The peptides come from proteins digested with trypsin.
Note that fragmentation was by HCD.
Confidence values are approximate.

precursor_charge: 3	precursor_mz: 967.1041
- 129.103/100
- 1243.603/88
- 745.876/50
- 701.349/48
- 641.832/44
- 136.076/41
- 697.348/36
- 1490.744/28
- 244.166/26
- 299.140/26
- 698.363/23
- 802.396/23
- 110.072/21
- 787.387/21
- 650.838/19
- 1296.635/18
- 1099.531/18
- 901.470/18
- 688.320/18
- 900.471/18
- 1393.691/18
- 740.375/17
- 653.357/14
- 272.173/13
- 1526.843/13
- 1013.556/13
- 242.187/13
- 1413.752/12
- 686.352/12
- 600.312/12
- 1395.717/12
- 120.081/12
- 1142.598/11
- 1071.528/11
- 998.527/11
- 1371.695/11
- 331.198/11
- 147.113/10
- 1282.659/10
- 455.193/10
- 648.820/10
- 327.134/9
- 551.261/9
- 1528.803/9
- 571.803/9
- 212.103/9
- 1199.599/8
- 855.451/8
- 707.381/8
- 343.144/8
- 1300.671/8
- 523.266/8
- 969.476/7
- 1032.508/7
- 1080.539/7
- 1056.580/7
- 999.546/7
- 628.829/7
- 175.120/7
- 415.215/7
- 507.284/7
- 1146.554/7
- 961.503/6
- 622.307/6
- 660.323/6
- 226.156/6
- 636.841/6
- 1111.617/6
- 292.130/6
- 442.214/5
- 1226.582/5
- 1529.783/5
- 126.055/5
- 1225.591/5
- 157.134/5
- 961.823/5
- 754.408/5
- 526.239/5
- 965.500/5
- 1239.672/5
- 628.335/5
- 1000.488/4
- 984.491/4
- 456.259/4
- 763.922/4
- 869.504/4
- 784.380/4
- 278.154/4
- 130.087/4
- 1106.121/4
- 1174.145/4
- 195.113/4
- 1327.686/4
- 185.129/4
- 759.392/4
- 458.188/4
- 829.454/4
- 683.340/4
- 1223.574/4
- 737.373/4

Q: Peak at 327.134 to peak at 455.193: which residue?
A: The spacing of 128.059 matches glutamine (Q), whose residue mass is 128.059.

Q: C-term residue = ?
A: Arginine, R.

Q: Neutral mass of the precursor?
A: In daltons, 2898.290, from (m/z − 1.00728) × 3.

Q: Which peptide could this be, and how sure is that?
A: YYQAGSSEMFGSTPPPQSETTPFHPR - confident

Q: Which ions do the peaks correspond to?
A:
| m/z | ion |
|---|---|
| 110.07 | immonium H |
| 120.08 | immonium F |
| 136.08 | immonium Y |
| 175.12 | y1 |
| 272.17 | y2 |
| 292.13 | internal-FGS |
| 299.14 | a2 |
| 327.13 | b2 |
| 455.19 | b3 |
| 648.82 | y11++ |
| 653.36 | y5 |
| 697.35 | y12++ |
| 737.37 | y6-NH3 |
| 745.88 | y13++ |
| 754.41 | y6 |
| 787.39 | y14-H2O++ |
| 855.45 | y7 |
| 984.49 | y8 |
| 1071.53 | y9 |
| 1199.60 | y10 |
| 1296.64 | y11 |
| 1393.69 | y12 |
| 1490.74 | y13 |

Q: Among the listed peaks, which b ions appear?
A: b2 and b3.